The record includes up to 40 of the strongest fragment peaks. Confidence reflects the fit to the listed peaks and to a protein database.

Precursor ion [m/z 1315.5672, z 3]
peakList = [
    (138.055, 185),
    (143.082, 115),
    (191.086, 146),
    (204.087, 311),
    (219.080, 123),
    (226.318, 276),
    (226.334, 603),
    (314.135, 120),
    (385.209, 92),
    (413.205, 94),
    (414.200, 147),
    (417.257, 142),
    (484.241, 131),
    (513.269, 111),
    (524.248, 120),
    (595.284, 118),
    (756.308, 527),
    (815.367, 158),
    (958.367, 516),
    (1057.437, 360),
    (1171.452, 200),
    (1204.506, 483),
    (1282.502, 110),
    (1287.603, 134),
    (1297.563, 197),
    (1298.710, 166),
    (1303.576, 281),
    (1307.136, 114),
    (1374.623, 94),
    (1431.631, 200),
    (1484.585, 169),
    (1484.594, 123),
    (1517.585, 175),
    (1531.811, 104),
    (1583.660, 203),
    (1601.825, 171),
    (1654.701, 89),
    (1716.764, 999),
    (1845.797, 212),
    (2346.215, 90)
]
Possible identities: {"SMQPGSDQNHFC[Carbamidomethyl]QPTDVAVEPSTGAVFVSDGYC[Carbamidomethyl]NSR": "90%"}
Molecular formula: C164H246N48O60S3 | Calculated monoisotopic mass: 3943.6836 Da | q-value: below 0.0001
Marked peaks: y(16) 1716.76, y(6) 756.31, y(8) 958.37, y(10) 1204.51, y(9) 1057.44, y(11) 1303.58, y(17) 1845.80, y(13) 1431.63, b(13) 1517.59, internal PSTGA 414.20, a(2) 191.09, internal PTDVA 484.24, b(2) 219.08, internal PTD 314.14, internal PSTGAV 513.27, internal PTDV 413.21, internal DVAV 385.21

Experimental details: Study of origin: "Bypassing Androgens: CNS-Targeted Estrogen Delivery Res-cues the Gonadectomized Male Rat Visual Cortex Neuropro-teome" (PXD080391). organism=Rattus norvegicus. The study asks how androgen deprivation by orchiectomy changes the visual cortex proteome of male Brown Norway rats. It also tests whether brain-targeted estradiol delivery from DHED prodrug eye drops reverses these changes. The discovery comparison is intact (naive) versus orchiectomized rats, n=5 each; a second set compares orchiectomized rats given DHED or vehicle eye drops for 21 days. Sample details: strain: Brown Norway; material: visual cortex; treatment: orchiectomy. Digestion: trypsin. MS instrument: Orbitrap Exploris 480.